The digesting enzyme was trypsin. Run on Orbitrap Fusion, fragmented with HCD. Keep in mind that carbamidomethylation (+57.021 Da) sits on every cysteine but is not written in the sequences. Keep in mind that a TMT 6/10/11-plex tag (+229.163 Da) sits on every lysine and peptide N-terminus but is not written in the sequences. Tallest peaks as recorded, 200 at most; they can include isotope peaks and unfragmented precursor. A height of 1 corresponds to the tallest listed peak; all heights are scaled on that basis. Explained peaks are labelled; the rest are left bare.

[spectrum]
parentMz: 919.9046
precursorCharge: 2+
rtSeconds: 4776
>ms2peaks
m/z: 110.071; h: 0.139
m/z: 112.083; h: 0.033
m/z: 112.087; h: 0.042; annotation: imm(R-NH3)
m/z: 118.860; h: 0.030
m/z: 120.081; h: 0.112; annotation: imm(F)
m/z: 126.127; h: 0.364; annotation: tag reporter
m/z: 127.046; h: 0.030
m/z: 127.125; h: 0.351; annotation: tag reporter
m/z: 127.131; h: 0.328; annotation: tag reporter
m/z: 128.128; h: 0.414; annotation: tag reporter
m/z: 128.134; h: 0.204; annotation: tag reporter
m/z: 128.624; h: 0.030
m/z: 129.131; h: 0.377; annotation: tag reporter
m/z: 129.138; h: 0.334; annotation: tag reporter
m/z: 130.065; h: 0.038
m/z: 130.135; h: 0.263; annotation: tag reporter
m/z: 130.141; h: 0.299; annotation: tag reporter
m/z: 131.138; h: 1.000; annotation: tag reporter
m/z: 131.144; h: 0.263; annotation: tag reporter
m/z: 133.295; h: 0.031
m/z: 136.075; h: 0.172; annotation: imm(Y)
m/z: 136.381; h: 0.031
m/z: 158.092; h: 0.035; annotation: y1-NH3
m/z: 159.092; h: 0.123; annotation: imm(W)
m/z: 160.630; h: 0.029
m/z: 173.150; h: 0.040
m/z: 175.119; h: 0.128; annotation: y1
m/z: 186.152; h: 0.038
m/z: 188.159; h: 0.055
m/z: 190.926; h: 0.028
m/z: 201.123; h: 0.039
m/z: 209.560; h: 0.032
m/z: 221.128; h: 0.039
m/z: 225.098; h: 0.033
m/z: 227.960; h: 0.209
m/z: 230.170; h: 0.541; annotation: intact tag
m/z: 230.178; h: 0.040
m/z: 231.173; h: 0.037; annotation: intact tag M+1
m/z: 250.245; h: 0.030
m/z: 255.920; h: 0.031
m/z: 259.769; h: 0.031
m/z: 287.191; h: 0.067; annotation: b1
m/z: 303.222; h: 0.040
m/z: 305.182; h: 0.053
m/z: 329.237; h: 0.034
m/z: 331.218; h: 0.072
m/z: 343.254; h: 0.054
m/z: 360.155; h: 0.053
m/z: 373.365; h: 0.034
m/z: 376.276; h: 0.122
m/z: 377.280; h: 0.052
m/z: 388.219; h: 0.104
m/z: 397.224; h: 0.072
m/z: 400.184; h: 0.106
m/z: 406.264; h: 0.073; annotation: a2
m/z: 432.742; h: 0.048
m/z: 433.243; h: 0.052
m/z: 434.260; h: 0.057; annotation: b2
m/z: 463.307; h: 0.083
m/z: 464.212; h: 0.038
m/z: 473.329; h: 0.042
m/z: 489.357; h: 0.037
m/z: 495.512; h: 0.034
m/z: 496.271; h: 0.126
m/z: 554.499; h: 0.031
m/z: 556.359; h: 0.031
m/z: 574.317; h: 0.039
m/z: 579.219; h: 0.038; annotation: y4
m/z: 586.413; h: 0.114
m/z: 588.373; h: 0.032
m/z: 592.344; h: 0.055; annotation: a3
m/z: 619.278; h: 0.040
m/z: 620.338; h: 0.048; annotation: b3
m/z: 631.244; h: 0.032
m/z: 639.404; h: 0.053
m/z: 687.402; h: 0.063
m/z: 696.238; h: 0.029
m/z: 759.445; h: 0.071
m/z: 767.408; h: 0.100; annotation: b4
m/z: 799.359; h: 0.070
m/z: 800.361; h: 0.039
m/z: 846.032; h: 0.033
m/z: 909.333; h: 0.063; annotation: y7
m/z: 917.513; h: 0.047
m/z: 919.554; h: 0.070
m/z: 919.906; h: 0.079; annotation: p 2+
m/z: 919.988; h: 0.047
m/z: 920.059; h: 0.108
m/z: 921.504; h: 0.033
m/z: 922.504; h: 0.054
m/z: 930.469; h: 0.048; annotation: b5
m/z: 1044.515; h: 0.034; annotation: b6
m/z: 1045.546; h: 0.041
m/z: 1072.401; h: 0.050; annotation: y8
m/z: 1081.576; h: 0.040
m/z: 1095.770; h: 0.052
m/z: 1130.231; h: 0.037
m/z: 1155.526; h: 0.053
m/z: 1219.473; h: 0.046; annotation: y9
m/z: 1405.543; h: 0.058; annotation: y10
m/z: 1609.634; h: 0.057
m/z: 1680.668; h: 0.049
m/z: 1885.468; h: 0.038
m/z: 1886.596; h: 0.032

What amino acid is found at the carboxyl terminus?
Arginine [R].

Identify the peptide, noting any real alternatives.
GFWFYNSEECDR - 99%

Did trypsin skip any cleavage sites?
No, none.

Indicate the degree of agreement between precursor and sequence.
The calculated m/z comes out at 919.9039, for an error of +0.7 ppm.

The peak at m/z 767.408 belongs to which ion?
m/z 767.408 is identified as b4, representing the first 4 residues (GFWF), charge 1+.

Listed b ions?
b1, b2, b3, b4, b5 and b6.